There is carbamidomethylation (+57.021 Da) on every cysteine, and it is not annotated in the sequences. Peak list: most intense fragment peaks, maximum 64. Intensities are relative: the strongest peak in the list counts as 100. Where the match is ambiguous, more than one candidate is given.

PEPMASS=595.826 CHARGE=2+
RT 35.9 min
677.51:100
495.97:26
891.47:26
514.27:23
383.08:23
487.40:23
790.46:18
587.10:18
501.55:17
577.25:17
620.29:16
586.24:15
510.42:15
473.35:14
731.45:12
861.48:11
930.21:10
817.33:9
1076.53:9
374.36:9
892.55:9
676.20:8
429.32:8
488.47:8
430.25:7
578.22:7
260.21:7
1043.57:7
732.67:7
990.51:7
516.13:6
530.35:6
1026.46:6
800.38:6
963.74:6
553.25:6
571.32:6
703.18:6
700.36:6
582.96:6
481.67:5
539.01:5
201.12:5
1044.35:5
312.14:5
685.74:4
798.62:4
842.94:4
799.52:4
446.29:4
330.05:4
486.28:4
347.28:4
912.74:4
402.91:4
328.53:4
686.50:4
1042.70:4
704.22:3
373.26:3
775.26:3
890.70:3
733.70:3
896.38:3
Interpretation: EAEALGFVNLK (confidence 99%)
Modified residues: none
Organism: Anaerotignum neopropionicum
Peak annotations:
260.21  y2
374.36  y3
473.35  y4
620.29  y5
677.51  y6
790.46  y7
861.48  y8
990.51  y9
495.97  y9++
201.12  b2
330.05  b3
514.27  b5
571.32  b6
817.33  b8
1043.57  y10-H2O
312.14  b3-H2O
383.08  b4-H2O
553.25  b6-H2O
700.36  b7-H2O
1026.46  b10-H2O
373.26  a4
486.28  a5
587.10  parent-H2O++

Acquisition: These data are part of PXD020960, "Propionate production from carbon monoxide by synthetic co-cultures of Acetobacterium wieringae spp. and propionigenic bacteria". Species in the dataset: Acetobacterium wieringae and Anaerotignum neopropionicum DSM 3847. Enzyme used for proteolysis: trypsin. MS instrument: LTQ Orbitrap | fragmentation: CID. Fragment tolerance: 0.5 m/z.